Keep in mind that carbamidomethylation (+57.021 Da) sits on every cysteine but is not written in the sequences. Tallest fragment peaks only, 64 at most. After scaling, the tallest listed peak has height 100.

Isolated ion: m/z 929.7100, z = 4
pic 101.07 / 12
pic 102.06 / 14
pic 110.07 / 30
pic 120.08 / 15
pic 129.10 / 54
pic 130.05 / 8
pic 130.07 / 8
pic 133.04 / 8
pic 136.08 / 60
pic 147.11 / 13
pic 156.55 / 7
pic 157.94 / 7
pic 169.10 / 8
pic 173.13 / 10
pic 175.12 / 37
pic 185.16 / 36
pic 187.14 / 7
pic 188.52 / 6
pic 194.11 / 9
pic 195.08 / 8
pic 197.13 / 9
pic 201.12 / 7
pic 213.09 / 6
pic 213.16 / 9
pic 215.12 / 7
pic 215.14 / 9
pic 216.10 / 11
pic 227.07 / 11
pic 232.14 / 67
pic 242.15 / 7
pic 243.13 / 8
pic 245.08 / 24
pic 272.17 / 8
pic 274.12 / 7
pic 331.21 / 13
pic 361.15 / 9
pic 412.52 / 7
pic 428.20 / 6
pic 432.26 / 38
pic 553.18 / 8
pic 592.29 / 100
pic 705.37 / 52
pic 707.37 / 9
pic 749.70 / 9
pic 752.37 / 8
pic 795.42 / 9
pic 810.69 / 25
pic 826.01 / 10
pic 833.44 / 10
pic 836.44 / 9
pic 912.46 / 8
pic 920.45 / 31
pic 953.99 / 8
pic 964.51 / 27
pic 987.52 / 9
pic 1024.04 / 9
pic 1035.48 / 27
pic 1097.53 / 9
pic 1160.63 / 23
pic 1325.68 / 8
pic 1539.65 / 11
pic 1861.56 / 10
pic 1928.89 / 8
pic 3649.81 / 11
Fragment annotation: [(175.12, "y1 +R"), (232.14, "y2 +G"), (331.21, "y3 +V"), (432.26, "y4 +T"), (592.29, "y5 +C"), (705.37, "y6 +I"), (833.44, "y7 +Q"), (920.45, "y8 +S"), (1035.48, "y9 +D"), (213.16, "b2 +VL"), (964.51, "b10"), (1160.63, "b12 +PV"), (215.12, "y2-NH3"), (185.16, "a2"), (173.13, "internal-LS-CO"), (187.14, "internal-TI-CO"), (197.13, "internal-PV"), (201.12, "internal-LS"), (215.14, "internal-TI"), (216.10, "internal-SQ"), (227.07, "internal-EN[+0.9840]-H2O"), (242.15, "internal-QI"), (243.13, "internal-LE"), (245.08, "internal-EN[+0.9840]"), (274.12, "internal-IC"), (361.15, "internal-CTV"), (101.07, "imm Q"), (102.06, "imm E"), (110.07, "imm H"), (133.04, "imm C(cam)"), (136.08, "imm Y")]
Match: VLSGTIHAGQPVKVLGEN[+0.9840]YTLEDEEDSQICTVGR
Est. probability: 0.75
Alternative assignments: VLSGTIHAGQPVKVLGENYTLEDEEDSQICTVGR with an M+1 precursor (prob. 0.15)
The 1 Da shift has two readings: isotope or deamidation.
From protein: 116 kDa U5 small nuclear ribonucleoprotein component (EFTUD2, Q15029)
Protein positions: 496-529
Protein's organism: Homo sapiens

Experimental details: Origin (species): Homo sapiens. The sample: material: peripheral blood mononuclear cells; treatment: inflammatory stimulation plus dexamethasone; extract: nuclear proteins; method: Q Exactive LC-MS/MS. The digesting enzyme was trypsin. Ions fragmented via HCD.